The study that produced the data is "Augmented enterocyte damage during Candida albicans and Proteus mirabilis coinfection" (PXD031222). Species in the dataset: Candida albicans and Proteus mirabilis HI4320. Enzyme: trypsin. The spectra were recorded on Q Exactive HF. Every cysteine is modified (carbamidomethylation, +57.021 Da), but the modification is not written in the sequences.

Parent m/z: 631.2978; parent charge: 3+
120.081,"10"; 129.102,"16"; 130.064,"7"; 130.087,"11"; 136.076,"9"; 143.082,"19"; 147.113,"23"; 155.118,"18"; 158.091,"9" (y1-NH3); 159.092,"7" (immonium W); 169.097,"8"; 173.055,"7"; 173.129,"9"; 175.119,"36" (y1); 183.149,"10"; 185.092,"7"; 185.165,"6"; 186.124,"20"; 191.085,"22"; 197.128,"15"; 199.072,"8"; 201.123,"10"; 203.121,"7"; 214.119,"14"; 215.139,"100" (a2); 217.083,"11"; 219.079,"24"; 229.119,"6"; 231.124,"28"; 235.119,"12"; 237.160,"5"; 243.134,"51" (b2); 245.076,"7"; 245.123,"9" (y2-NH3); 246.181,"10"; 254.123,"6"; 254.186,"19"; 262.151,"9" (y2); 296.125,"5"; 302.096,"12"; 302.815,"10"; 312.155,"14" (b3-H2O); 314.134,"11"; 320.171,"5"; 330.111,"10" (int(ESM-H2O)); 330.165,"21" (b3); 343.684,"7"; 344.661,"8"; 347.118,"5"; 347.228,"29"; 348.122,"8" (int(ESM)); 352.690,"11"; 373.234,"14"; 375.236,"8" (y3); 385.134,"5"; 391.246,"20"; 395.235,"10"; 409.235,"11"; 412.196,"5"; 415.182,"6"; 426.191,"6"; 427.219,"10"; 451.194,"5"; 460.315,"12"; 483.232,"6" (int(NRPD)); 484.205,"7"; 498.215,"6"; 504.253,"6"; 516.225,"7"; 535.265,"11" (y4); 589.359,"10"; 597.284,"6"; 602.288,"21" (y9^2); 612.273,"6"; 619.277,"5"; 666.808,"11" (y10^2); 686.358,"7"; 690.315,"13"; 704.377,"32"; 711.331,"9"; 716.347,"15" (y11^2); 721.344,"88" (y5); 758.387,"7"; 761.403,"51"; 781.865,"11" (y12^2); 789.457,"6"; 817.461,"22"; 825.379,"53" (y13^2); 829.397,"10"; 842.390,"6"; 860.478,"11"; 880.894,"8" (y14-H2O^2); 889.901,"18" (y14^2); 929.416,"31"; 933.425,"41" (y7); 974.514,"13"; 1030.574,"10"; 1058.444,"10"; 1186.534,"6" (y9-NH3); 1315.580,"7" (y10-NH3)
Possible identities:
1) IESMVENRPDWCISR (prob. 99%)
Modified residues: only the fixed ones | Theoretical neutral mass: 1890.8717 Da | Error: -0.0 ppm | Bonds covered: 12 of 14 | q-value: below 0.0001 | Organism: Proteus mirabilis | Precursor neutral mass: 1890.872 Da | Residues the ladder does not order: N7-R8, P9-D10